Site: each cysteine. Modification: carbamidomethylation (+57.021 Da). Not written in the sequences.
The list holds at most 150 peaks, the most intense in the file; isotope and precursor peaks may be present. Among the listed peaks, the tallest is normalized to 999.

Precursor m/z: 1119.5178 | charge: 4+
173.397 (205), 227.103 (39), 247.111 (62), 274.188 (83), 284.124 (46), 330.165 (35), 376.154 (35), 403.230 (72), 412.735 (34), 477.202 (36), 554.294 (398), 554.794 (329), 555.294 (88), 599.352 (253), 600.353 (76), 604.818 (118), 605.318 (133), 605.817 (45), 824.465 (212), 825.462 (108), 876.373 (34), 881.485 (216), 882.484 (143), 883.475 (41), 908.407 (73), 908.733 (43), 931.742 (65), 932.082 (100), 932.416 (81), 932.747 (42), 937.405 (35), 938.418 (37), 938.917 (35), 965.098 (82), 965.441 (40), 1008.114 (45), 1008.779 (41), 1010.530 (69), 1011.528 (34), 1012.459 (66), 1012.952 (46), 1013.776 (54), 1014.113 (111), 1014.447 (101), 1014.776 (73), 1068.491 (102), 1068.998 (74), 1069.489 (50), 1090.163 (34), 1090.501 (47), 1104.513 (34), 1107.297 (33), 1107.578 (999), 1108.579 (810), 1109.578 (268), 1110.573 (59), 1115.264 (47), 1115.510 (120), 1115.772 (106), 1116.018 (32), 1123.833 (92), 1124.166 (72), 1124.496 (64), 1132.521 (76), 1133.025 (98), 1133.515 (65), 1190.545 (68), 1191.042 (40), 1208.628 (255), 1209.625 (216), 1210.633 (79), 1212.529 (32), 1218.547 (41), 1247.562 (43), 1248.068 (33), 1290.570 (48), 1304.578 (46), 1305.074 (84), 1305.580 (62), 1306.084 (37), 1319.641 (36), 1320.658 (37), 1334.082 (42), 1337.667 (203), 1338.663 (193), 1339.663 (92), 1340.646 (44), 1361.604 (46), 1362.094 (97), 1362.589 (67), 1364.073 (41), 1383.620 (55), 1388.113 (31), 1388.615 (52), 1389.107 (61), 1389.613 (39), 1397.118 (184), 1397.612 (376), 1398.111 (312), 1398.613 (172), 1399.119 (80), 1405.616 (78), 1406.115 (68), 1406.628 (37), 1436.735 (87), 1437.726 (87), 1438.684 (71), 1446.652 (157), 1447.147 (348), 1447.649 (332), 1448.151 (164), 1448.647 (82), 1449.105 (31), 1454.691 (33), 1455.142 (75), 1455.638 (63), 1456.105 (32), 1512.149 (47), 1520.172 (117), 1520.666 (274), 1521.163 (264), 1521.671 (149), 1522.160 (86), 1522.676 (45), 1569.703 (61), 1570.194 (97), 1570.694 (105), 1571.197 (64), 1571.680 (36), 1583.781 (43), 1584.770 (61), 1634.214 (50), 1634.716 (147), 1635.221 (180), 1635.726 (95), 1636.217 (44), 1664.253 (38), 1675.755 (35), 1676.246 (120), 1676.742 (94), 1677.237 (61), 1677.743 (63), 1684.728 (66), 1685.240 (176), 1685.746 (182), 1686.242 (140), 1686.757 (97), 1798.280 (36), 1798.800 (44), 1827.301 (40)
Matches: {"VDVGW(diox)SEAPEAHHWELFLQDNDGGAVM(ox)VETPEGPQPVEVR": "75%", "VDVGWSEAPEAHHW(diox)ELFLQDNDGGAVM(ox)VETPEGPQPVEVR": "5%"}
Peaks accounted for (top candidate): 1107.578 [y(10)] | 1108.579 [y(10) M+1] | 554.294 [y(10) 2+] | 1397.612 [b(25) 2+ M+1] | 1447.147 [b(26) 2+ M+1] | 1447.649 [b(26) 2+ M+2] | 554.794 [y(10) 2+ M+1] | 1398.111 [b(25) 2+ M+2] | 1520.666 [b(27) 2+ M+1] | 1109.578 [y(10) M+2] | 1521.163 [b(27) 2+ M+2] | 1208.628 [y(11)] | 599.352 [y(5)] | 1209.625 [y(11) M+1] | 881.485 [y(8)] | 824.465 [y(7)] | 1337.667 [y(12)] | 1338.663 [y(12) M+1] | 1397.118 [b(25) 2+] | 1685.746 [b(30) 2+ M+2] | 1635.221 [b(29) 2+ M+2] | 1685.240 [b(30) 2+ M+1] | 1398.613 [b(25) 2+ M+3] | 1448.151 [b(26) 2+ M+3] | 1446.652 [b(26) 2+] | 1521.671 [b(27) 2+ M+3] | 1634.716 [b(29) 2+ M+1] | 882.484 [y(8) M+1] | 1686.242 [b(30) 2+ M+3] | 605.318 [y(11) 2+ M+1] | 1115.510 [parent-NH3 4+ M+1] | 1676.246 [b(30)-NH3 2+] | 604.818 [y(11) 2+] | 1520.172 [b(27) 2+] | 1014.113 [b(27) 3+ M+1] | 825.462 [y(7) M+1] | 1570.694 [b(28) 2+ M+2] | 1068.491 [b(18) 2+] | 1014.447 [b(27) 3+ M+2] | 932.082 [b(25) 3+ M+1] | 1133.025 [b(19) 2+ M+1] | 1362.094 [b(24) 2+ M+1] | 1570.194 [b(28) 2+ M+1] | 1635.726 [b(29) 2+ M+3] | 1676.742 [b(30)-NH3 2+ M+1] | 1339.663 [y(12) M+2] | 555.294 [y(10) 2+ M+2] | 1437.726 [y(13) M+1] | 1436.735 [y(13)] | 1305.074 [b(22) 2+ M+1] | 274.188 [y(2)] | 932.416 [b(25) 3+ M+2] | 1210.633 [y(11) M+2] | 600.353 [y(5) M+1] | 1132.521 [b(19) 2+] | 1068.998 [b(18) 2+ M+1] | 1014.776 [b(27) 3+ M+3] | 403.230 [y(3)] | 1010.530 [y(9)] | 1362.589 [b(24) 2+ M+2] | 1684.728 [b(30) 2+] | 931.742 [b(25) 3+] | 1571.197 [b(28) 2+ M+3] | 1677.743 [b(30)-NH3 2+ M+3] | 247.111 [int VM(ox)] | 1305.580 [b(22) 2+ M+2] | 1569.703 [b(28) 2+] | 1677.237 [b(30)-NH3 2+ M+2] | 1389.107 [b(25)-H2O 2+ M+2] | 1110.573 [y(10) M+3] | 1013.776 [b(27) 3+] | 1388.615 [b(25)-H2O 2+ M+1] | 1634.214 [b(29) 2+] | 1115.264 [parent-NH3 4+] | 1304.578 [b(22) 2+] | 1361.604 [b(24) 2+] | 284.124 [int PEG] | 605.817 [y(11) 2+ M+2] | 1583.781 [y(14)] | 932.747 [b(25) 3+ M+3] | 227.103 [int PE] | 1389.613 [b(25)-H2O 2+ M+3] | 1320.658 [y(12)-NH3] | 938.418 [b(16) 2+] | 1306.084 [b(22) 2+ M+3] | 477.202 [int M(ox)VET] | 1319.641 [y(12)-H2O] | 330.165 [int VET] | 938.917 [b(16) 2+ M+1] | 376.154 [int M(ox)VE] | 1675.755 [b(30)-H2O 2+] | 1011.528 [y(9) M+1] | 876.373 [b(8)] | 412.735 [y(7) 2+] | 1388.113 [b(25)-H2O 2+]

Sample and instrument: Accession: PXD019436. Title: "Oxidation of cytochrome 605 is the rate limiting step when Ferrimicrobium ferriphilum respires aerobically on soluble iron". Source species: Ferrimicrobium acidiphilum DSM 19497. Conditions of this sample: run type: fraction series; strain: DSM 19497; material: cells; fraction: basic reverse phase fraction 09. Cleaved with trypsin. The peptide ions were fragmented by HCD; the mass spectrometer was Orbitrap Fusion.